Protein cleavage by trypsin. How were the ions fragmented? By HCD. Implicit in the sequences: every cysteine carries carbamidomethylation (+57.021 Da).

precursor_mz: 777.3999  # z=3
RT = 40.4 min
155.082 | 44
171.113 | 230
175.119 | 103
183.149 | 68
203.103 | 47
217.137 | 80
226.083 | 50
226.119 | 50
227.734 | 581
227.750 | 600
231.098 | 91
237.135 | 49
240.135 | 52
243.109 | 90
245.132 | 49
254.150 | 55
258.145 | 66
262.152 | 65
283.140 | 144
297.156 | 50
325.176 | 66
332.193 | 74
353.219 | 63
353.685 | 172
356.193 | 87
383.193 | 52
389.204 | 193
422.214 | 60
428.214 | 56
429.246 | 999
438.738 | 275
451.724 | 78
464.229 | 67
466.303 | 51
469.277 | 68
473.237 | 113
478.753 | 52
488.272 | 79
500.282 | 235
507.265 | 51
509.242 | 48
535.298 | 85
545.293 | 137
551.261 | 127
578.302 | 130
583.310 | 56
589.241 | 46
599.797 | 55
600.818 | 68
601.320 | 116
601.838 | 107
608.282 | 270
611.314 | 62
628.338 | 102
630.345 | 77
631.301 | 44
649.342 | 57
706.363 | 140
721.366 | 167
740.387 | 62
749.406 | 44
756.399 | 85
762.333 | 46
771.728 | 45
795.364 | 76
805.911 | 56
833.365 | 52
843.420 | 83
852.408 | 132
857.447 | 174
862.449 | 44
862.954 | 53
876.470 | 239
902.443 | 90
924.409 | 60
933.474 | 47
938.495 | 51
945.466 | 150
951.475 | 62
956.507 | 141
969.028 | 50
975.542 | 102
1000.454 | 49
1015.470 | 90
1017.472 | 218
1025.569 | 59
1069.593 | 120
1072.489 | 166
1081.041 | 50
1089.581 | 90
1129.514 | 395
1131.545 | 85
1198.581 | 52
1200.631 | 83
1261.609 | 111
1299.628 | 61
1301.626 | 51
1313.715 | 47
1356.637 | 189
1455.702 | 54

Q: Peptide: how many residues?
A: Residues: 21.

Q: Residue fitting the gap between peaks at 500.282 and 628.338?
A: Gap: 128.056 | Match: glutamine (Q) | Residue mass: 128.059

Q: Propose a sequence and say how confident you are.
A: AVTESINQLIMLCTQQAPGQK [firm]

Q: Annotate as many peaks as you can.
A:
| m/z | ion |
|---|---|
| 429.246 | y4 |
| 500.282 | y5 |
| 171.113 | b2 |
| 1017.472 | y9 |
| 857.447 | y8 |
| 283.140 | PGQ internal |
| 956.507 | b9 |
| 1069.593 | b10 |
| 601.320 | b6 |
| 1261.609 | y11 |
| 628.338 | y6 |
| 356.193 | INQ internal |
| 756.399 | y7 |
| 1200.631 | b11 |
| 843.420 | b8 |
| 332.193 | y3 |
| 469.277 | INQL internal |
| 258.145 | y2-NH3 |
| 611.314 | y6-NH3 |
| 583.310 | b6-H2O |
| 254.150 | b3-H2O |
| 383.193 | b4-H2O |
| 938.495 | b9-H2O |
| 226.119 | APG internal |
| 297.156 | QAP internal |
| 1000.454 | y9-NH3 |
| 509.242 | y9²⁺ |
| 1313.715 | b12 |
| 771.728 | prec-NH3³⁺ |
| 631.301 | y11²⁺ |

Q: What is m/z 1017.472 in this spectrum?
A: The peak at m/z 1017.472 comes from y9, that is, the last 9 residues (CTQQAPGQK), charge 1+.

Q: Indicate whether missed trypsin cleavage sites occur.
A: Missed cleavages: none.

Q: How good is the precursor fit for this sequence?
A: The calculated m/z equals 777.3996; accordingly, the error equals +0.4 ppm.